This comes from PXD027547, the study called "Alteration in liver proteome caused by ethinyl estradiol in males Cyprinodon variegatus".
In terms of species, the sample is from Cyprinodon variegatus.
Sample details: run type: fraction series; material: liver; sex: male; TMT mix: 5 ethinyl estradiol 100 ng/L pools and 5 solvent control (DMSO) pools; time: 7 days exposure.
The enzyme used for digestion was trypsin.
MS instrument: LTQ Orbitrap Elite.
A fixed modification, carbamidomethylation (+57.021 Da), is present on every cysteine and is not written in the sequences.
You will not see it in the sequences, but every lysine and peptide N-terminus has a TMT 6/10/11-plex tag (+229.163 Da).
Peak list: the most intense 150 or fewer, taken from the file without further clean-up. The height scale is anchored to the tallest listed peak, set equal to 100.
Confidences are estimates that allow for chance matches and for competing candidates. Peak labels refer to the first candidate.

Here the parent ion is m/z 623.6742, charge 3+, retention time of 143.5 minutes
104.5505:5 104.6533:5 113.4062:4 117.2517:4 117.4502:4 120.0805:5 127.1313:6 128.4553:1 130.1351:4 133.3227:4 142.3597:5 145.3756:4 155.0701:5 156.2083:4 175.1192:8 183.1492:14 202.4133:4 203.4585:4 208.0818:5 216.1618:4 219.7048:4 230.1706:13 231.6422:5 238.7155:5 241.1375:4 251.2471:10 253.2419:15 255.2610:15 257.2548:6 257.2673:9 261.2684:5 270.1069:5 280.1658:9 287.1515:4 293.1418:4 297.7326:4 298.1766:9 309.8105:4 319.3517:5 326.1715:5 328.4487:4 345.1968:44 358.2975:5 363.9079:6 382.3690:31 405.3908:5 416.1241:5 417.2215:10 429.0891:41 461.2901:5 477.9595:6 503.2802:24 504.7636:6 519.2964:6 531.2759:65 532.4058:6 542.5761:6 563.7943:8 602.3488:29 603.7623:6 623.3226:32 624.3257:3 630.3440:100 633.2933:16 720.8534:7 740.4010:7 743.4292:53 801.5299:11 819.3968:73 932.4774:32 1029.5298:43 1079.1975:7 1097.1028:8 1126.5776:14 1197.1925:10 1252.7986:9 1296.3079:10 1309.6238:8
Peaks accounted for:
- y1, 175.1192
- y3, 417.2215
- y5, 633.2933
- y7, 819.3968
- y8, 932.4774
- y9, 1029.5298
- y10, 1126.5776
- y10 2+, 563.7943
- b1, 345.1968
- b2, 531.2759
- b3, 630.3440
- b4, 743.4292
- a2, 503.2802
- a3, 602.3488
- int PIS-H2O, 280.1658
- int PIS, 298.1766
- tag ion, 230.1706
- tag reporter, 127.1313
- tag reporter, 130.1351
Peptide call: DWVIPPISVSENQR
Confidence in the match: high, 99%
Competing matches: nothing close
Modifications: only the fixed ones
Chemical formula: C81[13C]4H134N21[15N]O25
Share of listed intensity explained: 56%
Cleavages seen: 10 of 13
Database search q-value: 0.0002
Protein's organism: Cyprinodon variegatus
Order not fixed by the main ion series: S8-V9, S10-E11, N12-Q13